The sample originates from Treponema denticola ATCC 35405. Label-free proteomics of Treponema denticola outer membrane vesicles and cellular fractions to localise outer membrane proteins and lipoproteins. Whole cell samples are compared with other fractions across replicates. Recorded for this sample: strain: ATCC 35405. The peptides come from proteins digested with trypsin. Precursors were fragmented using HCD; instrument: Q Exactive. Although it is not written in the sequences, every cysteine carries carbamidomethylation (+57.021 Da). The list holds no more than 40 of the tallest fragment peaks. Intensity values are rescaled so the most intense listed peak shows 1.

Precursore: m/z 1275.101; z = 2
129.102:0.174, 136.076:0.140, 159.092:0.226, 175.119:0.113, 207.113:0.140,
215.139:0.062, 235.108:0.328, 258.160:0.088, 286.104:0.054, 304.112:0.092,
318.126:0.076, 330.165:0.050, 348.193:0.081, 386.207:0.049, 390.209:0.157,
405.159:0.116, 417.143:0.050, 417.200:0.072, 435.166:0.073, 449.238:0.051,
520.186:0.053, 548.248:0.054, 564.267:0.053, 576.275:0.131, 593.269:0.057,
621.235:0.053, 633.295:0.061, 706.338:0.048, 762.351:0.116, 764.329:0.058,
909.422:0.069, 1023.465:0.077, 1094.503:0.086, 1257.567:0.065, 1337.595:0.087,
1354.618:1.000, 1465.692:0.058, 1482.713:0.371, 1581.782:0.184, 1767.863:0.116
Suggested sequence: YALTDSMWVKPYANFWGETNR, probability 99%
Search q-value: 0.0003; Source protein: Major outer sheath protein (TDE_0405, F7IWF6); Location: 452-472
Annotation:
imm. Y: 136.076
imm. W: 159.092
y1: 175.119
a2: 207.113
int LT: 215.139
b2: 235.108
int TDS-H2O: 286.104
int TDS: 304.112
int MW: 318.126
int LTD: 330.165
b3: 348.193
y3: 390.209
int SMW: 405.159
int LTDS: 417.200
b4: 449.238
int DSMW: 520.186
b5: 564.267
y5: 576.275
int PYANF: 593.269
y6: 762.351
b7-H2O: 764.329
y7: 909.422
y8: 1023.465
y9: 1094.503
y10: 1257.567
y11-NH3: 1337.595
y11: 1354.618
y12-NH3: 1465.692
y12: 1482.713
y13: 1581.782
y14: 1767.863